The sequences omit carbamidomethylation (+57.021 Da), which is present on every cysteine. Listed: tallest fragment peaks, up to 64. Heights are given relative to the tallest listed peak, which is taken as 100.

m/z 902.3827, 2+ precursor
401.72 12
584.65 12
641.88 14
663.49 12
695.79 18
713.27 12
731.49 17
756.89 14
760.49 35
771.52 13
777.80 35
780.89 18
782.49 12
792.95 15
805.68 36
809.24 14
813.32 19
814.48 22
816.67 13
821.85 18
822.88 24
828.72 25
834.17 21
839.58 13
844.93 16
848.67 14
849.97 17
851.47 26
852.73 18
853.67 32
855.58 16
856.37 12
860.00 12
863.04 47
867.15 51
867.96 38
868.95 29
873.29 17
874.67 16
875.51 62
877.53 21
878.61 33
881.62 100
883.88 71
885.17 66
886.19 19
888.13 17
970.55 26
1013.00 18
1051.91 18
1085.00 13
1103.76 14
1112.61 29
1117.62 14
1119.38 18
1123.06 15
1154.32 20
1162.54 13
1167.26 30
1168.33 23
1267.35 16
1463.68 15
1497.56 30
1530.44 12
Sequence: ICYSLDDCEEVICK
Certainty: 0.90
Formula: C74H118N18O28S3 | Theoretical neutral mass: 1802.7525 Da | Mass error: -0.9 ppm | Share of listed intensity explained: 11% | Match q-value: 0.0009 | Neutral mass: 1802.751 Da
Matched peaks:
401.72 12 none
584.65 12 none
641.88 14 none
663.49 12 none
695.79 18 none
713.27 12 none
731.49 17 none
756.89 14 none
760.49 35 none
771.52 13 none
777.80 35 none
780.89 18 none
782.49 12 none
792.95 15 none
805.68 36 none
809.24 14 none
813.32 19 none
814.48 22 none
816.67 13 none
821.85 18 none
822.88 24 none
828.72 25 none
834.17 21 none
839.58 13 none
844.93 16 none
848.67 14 none
849.97 17 none
851.47 26 none
852.73 18 none
853.67 32 none
855.58 16 none
856.37 12 none
860.00 12 none
863.04 47 none
867.15 51 b7
867.96 38 none
868.95 29 none
873.29 17 none
874.67 16 none
875.51 62 none
877.53 21 none
878.61 33 none
881.62 100 none
883.88 71 none
885.17 66 none
886.19 19 none
888.13 17 none
970.55 26 none
1013.00 18 none
1051.91 18 none
1085.00 13 none
1103.76 14 none
1112.61 29 none
1117.62 14 none
1119.38 18 none
1123.06 15 none
1154.32 20 none
1162.54 13 none
1167.26 30 y9
1168.33 23 y9 13C
1267.35 16 b10-H2O
1463.68 15 none
1497.56 30 b12
1530.44 12 y12

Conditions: Derived from Pieris rapae rapae. Sperm from ejaculatory duct separated by panning in PBS with protease inhibitor, pelleted; tryptic peptides on 50 cm PepMap C18, 240 min gradient, Orbitrap Fusion Lumos DDA positive mode, CID MS2; label-free quantification in Proteome Discoverer 2.4. The sample: health: wild-caught adult male. Proteins were proteolysed with trypsin. Data were collected with CID fragmentation on Orbitrap Fusion Lumos. Fragment masses are of low resolution, good to about 0.5 m/z.